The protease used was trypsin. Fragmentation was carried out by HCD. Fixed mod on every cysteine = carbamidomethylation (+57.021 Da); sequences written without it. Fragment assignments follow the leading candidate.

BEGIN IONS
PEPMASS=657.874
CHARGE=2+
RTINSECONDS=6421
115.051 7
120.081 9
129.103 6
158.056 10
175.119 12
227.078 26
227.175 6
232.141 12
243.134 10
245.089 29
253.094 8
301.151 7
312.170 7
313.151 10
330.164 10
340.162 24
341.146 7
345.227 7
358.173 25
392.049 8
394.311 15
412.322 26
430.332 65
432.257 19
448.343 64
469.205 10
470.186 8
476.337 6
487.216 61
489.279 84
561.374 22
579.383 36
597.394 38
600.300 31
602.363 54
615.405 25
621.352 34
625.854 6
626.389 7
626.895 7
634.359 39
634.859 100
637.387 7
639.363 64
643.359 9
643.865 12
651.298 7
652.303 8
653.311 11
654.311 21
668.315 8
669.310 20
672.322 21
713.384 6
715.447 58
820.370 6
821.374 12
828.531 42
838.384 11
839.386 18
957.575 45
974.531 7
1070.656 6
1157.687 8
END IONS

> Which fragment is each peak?
- y1 +R, 175.119
- y2 +G, 232.141
- y3 +I, 345.227
- y4 +S, 432.257
- y5 +G, 489.279
- y6 +L, 602.363
- y7 +L, 715.447
- y8 +I, 828.531
- y9 +E, 957.575
- y10 +L, 1070.656
- y11 +S, 1157.687
- b1 +[Carbamyl]-N, 158.056
- b2 +S, 245.089
- b3 +L, 358.173
- b4 +E, 487.216
- b5 +I, 600.300
- b6 +L, 713.384
- b2-H2O, 227.078
- b3-H2O, 340.162
- b3-NH3, 341.146
- b4-H2O, 469.205
- b4-NH3, 470.186
- internal-IL, 227.175
- internal-LE, 243.134

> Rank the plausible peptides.
#1 [Carbamyl]-NSLEILLGSIGR: confident, 99%